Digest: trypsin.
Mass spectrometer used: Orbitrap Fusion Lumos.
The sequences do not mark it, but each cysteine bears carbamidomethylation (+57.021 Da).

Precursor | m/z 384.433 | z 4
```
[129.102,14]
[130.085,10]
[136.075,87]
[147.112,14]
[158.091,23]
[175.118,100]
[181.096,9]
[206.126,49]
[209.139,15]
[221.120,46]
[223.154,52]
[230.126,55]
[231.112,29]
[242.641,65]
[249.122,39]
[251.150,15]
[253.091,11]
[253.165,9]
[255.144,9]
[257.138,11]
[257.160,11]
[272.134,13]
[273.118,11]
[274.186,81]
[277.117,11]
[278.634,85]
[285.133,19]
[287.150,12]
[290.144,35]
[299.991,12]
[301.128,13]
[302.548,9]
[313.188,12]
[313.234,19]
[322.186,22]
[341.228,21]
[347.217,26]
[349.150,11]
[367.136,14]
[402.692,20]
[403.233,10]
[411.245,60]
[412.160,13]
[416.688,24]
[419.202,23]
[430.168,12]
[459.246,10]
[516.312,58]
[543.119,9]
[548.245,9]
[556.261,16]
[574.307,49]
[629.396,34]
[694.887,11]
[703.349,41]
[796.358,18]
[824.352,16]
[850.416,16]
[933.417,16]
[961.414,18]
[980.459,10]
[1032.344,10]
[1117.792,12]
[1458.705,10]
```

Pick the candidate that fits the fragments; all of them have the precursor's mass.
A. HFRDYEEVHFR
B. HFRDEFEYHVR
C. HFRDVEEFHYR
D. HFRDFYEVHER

Selected: B, HFRDEFEYHVR. Matched b and y ions: 8 for A, 13 for B, 5 for C and 5 for D.

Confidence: 0.99
Peak identities: 175.118 is y1, 274.186 is y2, 411.245 is y3, 206.126 is y3²⁺, 574.307 is y4, 703.349 is y5, 850.416 is y6, 285.133 is b2, 221.120 is b3²⁺, 556.261 is b4, 278.634 is b4²⁺, 416.688 is b6²⁺, 961.414 is b7, 158.091 is y1-NH3, 257.160 is y2-NH3, 257.138 is a2, 933.417 is a7, 249.122 is internal EF-CO, 272.134 is internal RD, 277.117 is internal EF, 301.128 is internal YH, 412.160 is internal EYH-H2O, 419.202 is internal FRD, 430.168 is internal EYH, 548.245 is internal FRDE, 136.075 is immonium Y